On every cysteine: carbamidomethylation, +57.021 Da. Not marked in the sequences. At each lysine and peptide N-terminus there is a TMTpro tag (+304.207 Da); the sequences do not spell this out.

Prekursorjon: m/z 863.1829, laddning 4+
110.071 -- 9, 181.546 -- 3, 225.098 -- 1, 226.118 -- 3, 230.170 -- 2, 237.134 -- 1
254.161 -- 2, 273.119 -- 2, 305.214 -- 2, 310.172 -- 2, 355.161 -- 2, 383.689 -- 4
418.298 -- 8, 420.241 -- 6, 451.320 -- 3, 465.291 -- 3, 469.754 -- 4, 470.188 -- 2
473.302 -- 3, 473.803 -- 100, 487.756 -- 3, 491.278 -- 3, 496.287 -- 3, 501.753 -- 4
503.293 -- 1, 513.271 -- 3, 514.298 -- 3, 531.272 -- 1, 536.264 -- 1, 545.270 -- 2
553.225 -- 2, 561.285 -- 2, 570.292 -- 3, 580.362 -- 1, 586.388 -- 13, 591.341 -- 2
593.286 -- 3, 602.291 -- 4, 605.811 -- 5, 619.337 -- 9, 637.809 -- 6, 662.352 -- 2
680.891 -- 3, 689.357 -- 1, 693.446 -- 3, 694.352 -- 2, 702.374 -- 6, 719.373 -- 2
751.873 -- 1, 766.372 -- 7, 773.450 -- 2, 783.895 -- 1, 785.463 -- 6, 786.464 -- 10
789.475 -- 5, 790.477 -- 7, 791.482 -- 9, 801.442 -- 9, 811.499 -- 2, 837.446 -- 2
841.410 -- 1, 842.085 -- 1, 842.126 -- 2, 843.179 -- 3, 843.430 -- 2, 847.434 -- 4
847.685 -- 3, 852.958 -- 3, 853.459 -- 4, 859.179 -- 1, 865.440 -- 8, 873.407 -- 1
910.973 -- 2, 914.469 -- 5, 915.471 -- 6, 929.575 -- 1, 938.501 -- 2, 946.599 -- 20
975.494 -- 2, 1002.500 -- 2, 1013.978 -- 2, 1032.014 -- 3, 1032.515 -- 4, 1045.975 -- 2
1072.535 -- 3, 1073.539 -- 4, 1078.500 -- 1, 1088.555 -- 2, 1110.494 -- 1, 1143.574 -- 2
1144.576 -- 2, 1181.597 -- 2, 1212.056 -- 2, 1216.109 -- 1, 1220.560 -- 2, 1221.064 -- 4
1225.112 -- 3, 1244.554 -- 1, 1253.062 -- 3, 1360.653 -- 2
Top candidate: DAQM[+15.9949]VHSNALNEDTQDELGDPRLEK (confident)
Formula: C131[13C]14H235N37[15N]4O53S
Theoretical neutral mass: 3448.7026 Da
Precursor mass error: -0.0 ppm
Cleavages seen: 16 of 24
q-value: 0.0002
Explained peaks: 451.320 = y1, 580.362 = y2, 693.446 = y3, 946.599 = y5, 473.803 = y5 2+, 680.891 = y9 2+, 852.958 = y12 2+, 1032.014 = y15 2+, 1088.555 = y16 2+, 420.241 = b1, 491.278 = b2, 619.337 = b3, 766.372 = b4, 865.440 = b5, 1002.500 = b6, 501.753 = b6 2+, 545.270 = b7 2+, 602.291 = b8 2+, 637.809 = b9 2+, 694.352 = b10 2+, 873.407 = b13 2+, 929.575 = y5-NH3, 465.291 = y5-NH3 2+, 1216.109 = y19-NH3 2+, 702.374 = b4-CH4SO, 801.442 = b5-CH4SO, 847.434 = b5-H2O, 938.501 = b6-CH4SO, 536.264 = b7-H2O 2+, 593.286 = b8-H2O 2+, 591.341 = a3, 837.446 = a5, 225.098 = int. HS, 237.134 = int. VH, 254.161 = int. PR, 273.119 = int. SNA, 496.287 = int. PRLE, 110.071 = imm(H), 305.214 = intact tag, 853.459 = y12 2+ isotope, 1032.515 = y15 2+ isotope
Probably mixed in: LPAPQEDTASEAGTPQGEVQTR (3+, m/z 862.77): 503.293 = y4, 586.388 = b3, 689.357 = y6, 811.499 = b5, 914.469 = y8, 1072.535 = y10, 1143.574 = y11

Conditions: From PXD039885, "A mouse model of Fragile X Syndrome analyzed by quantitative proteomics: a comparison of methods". Organism of origin: Mus musculus. Recorded for this sample: material: cerebellum; tmt mix: wild type and Fmr1 knockout. The proteins were cleaved with trypsin. Instrument used: Orbitrap Eclipse. Fragmentation used: HCD.